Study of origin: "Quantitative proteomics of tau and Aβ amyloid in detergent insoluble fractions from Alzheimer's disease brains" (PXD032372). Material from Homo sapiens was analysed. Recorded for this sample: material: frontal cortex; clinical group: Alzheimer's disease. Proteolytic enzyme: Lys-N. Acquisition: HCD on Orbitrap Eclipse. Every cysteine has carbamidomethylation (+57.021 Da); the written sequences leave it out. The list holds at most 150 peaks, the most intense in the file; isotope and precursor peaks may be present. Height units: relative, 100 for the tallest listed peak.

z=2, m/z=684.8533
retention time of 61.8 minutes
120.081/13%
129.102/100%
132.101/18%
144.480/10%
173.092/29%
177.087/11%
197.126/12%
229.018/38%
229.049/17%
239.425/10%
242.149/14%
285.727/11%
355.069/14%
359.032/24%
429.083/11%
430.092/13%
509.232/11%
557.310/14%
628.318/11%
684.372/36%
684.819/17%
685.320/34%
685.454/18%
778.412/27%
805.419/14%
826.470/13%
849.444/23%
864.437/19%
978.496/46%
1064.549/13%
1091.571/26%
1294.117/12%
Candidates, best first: {"KTGSYGALAEITAS": 0.90}
PTMs: none | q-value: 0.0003 | Protein match: Protein phosphatase 1 regulatory subunit 12A (PPP1R12A, O14974) | Species: Homo sapiens | Neutral mass: 1367.692 Da | Order not fixed by the main ion series: K1-L8, A13-S14
Peak assignments:
| m/z | ion |
|---|---|
| 177.087 | y2 |
| 242.149 | internal GAL |
| 778.412 | b8 |
| 849.444 | b9 |
| 978.496 | b10 |
| 1091.571 | b11 |